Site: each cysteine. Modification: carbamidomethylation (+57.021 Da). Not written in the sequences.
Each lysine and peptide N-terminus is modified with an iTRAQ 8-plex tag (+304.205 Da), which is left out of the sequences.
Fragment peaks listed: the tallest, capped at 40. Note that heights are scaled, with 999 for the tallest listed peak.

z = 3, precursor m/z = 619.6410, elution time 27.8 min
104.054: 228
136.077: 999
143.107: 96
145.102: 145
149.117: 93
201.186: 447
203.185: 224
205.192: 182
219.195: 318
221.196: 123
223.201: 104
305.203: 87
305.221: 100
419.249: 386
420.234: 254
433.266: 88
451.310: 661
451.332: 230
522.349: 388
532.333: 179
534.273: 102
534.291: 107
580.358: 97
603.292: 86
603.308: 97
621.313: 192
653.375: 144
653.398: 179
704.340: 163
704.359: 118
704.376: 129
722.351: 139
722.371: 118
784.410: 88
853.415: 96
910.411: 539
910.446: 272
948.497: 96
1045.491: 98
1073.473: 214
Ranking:
#1 DNSTMGYMMAK	very high
PTMs: only the fixed ones
Chemical formula: C64[13C]14H129N19[15N]2O24S3
Mass error: -4.3 ppm
Matched intensity: 51%
Bonds covered: 10 of 10
From protein: Histidine kinase/HSP90-like ATPase domain-containing protein (HSP90AB1, A0ABI7XV76)
Residues whose order the peaks leave open: none
Fragment ions: 451.310 y1 | 522.349 y2 | 653.398 y3 | 420.234 b1 | 534.291 b2 | 621.313 b3 | 722.371 b4 | 853.415 b5 | 910.411 b6 | 1073.473 b7 | 603.308 b3-H2O | 704.359 b4-H2O | 1045.491 a7 | 104.054 imm M | 136.077 imm Y

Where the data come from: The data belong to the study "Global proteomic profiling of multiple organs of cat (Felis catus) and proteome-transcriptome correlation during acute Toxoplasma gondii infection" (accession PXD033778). Derived from Felis catus. Cats were orally infected with Toxoplasma gondii PRU cysts or given PBS, and six organs were harvested on day 7 post-infection. iTRAQ 8-plex proteomics compared infected and control cats in each organ. Proteolysis: trypsin. What were the spectra measured on? TripleTOF 5600.